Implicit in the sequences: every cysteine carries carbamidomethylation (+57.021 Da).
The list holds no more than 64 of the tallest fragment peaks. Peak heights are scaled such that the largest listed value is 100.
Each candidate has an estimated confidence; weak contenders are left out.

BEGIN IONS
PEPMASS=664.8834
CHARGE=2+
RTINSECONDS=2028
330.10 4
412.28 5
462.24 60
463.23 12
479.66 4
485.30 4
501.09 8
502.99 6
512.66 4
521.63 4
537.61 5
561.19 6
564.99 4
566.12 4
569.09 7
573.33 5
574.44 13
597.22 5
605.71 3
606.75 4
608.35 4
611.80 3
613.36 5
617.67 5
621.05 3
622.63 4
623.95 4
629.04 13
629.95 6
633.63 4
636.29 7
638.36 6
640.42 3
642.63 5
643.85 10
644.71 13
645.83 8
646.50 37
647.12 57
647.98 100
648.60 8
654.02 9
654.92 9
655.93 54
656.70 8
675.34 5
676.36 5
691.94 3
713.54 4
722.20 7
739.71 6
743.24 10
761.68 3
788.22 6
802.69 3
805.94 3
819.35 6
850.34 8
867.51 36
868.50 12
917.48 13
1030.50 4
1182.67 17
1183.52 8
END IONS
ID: GVAALELNVPFAK (prob. 99%)
Mods: none | Chemical formula: C62H101N15O17 | Calculated monoisotopic mass: 1327.7500 Da | Precursor mass error: +1.7 ppm | Matched intensity: 32% | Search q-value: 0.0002
Fragment assignments: 462.24 -> y4; 561.19 -> y5 +V; 675.34 -> y6 +N; 917.48 -> y8 +EL; 1030.50 -> y9 +L; 412.28 -> b5; 867.51 -> b9; 1182.67 -> b12 +PFA; 655.93 -> precursor-H2O²⁺; 463.23 -> y4 13C; 868.50 -> b9 13C; 1183.52 -> b12 13C

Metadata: The analysed material came from Eubacterium limosum. Cells lysed (RIPA, urea/thiourea), TCA precipitated, reduced, alkylated, trypsin digested; online 2D LC (high-pH C18 in 8 fractions, then low-pH C18) on Orbitrap Fusion, data-dependent MS/MS. Sample details: strain: ATCC 8486; genome: CP019962.1; material: cells; treatment: gamma-butyrobetaine as growth substrate; dose: 50 mM; medium: defined anaerobic low salt medium. Enzymatic digestion was performed using trypsin. Acquisition was done on Orbitrap Fusion. Fragment masses are of low resolution, good to about 0.5 m/z.